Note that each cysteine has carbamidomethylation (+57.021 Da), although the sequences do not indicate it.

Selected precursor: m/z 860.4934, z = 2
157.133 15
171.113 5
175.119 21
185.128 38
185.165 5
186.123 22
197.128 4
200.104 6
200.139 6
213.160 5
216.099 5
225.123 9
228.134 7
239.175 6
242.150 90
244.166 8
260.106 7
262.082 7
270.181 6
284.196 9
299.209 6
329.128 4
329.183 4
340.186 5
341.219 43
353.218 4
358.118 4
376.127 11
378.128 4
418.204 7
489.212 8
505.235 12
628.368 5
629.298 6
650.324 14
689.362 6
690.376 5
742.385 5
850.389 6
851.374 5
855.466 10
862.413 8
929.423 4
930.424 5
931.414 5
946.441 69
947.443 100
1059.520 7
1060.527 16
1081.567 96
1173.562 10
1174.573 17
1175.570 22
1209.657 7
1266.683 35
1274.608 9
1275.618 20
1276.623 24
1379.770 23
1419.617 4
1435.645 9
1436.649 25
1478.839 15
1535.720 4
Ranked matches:
1. IQVLGKPEILYYQR, 99%
Modifications: none | Calculated monoisotopic mass: 1718.9719 Da | Error: +0.2 ppm | Intensity explained: 39% | Bond coverage: 9 of 13 | From protein: HPr kinase/phosphorylase (hprK, Q1LRP1) | Location: 60-73 | Species: Cupriavidus metallidurans | Observed mass: 1718.972 Da | Order not shown by the fragments: I1-Q2, P7-E8, Y11-Q13
Identified fragments: 1081.567 -> y8+, 242.150 -> b2+, 341.219 -> b3+, 1266.683 -> y10+, 1379.770 -> y11+, 175.119 -> y1+, 1478.839 -> y12+, 855.466 -> y6+, 225.123 -> b2-NH3+, 1209.657 -> y9+, 629.298 -> y4+, 299.209 -> internal-LGK, 270.181 -> internal-VLG, 690.376 -> y11++, 340.186 -> internal-PEI, 742.385 -> y5+

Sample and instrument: Sample source (organism): Cupriavidus metallidurans CH34. Sample conditions: medium: Tris-buffered mineral salt medium with sodium gluconate. Protein cleavage by trypsin. How were the spectra acquired? On Orbitrap Exploris 480, using HCD.